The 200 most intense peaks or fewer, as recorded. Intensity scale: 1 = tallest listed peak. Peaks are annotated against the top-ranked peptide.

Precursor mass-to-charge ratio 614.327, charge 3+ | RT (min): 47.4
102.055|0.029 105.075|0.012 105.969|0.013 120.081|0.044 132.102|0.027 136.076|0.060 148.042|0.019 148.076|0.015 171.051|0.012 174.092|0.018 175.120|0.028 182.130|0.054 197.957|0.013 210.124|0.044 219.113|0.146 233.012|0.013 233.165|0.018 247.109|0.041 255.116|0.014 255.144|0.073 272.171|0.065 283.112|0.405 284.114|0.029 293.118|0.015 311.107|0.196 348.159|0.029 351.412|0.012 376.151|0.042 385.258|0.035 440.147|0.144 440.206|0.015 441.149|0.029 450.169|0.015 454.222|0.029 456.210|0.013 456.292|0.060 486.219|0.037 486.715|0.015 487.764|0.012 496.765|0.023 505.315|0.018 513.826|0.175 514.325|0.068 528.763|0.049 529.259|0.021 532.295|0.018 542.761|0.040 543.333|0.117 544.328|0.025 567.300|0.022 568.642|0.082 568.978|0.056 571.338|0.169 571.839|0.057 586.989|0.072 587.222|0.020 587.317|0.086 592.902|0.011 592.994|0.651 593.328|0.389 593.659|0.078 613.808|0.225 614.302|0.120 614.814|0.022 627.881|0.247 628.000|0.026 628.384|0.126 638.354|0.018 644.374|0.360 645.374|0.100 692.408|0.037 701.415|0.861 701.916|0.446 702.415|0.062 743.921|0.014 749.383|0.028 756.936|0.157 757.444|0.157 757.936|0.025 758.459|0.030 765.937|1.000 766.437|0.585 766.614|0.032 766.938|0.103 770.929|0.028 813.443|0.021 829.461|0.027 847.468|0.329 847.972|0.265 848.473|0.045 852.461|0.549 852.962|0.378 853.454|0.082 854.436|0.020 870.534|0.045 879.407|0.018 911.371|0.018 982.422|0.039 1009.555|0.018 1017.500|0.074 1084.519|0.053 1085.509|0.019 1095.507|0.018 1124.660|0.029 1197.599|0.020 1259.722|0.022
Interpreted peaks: 102.06 (imm(E)), 120.08 (imm(F)), 136.08 (imm(Y)), 175.12 (y1+), 247.11 (b2-CH4SO+), 255.14 (y2-NH3+), 272.17 (y2+), 283.11 (a2+), 284.11 (a2+ M+1), 311.11 (b2+), 376.15 (b3-CH4SO+), 385.26 (y3+), 440.15 (b3+), 441.15 (b3+ M+1), 456.29 (y4+), 486.22 (b7++), 505.32 (y9-NH3++), 513.83 (y9++), 514.33 (y9++ M+1), 542.76 (b8++), 571.34 (y10++), 571.84 (y10++ M+1), 587.22 (b4+), 592.99 (precursor-CH4SO+++), 593.33 (precursor-CH4SO+++ M+1), 593.66 (precursor-CH4SO+++ M+2), 627.88 (y11++), 628.38 (y11++ M+1), 644.37 (y6+), 645.37 (y6+ M+1), 692.41 (y12-H2O++), 701.42 (y12++), 701.92 (y12++ M+1), 702.42 (y12++ M+2), 756.94 (y13-H2O++), 757.44 (y13-H2O++ M+1), 765.94 (y13++), 766.44 (y13++ M+1), 766.94 (y13++ M+2), 847.47 (y14++), 847.97 (y14++ M+1), 848.47 (y14++ M+2), 870.53 (y8+), 1084.52 (b8+), 1197.60 (b9+)
Proposed sequence: M(ox)YEFLDRLITSALPR - secure, 99%
Modified residues: oxidation on M1 | Monoisotopic mass: 1839.9553 Da | Intensity explained: 72% | Backbone bonds with an ion: 13 of 14 | Protein's organism: Cellulophaga lytica | Measured neutral mass: 1839.959 Da | Order taken from the database: T10-S11

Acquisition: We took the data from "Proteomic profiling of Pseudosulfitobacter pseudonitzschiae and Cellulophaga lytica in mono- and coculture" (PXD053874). The study covers Cellulophaga lytica and Pseudosulfitobacter pseudonitzschiae. Sample details: material: cells from agar colonies; medium: RMAR agar (1.2% agar). The protein sample was treated with trypsin for digestion. Fragment spectra were generated by HCD and measured on Orbitrap Exploris 480.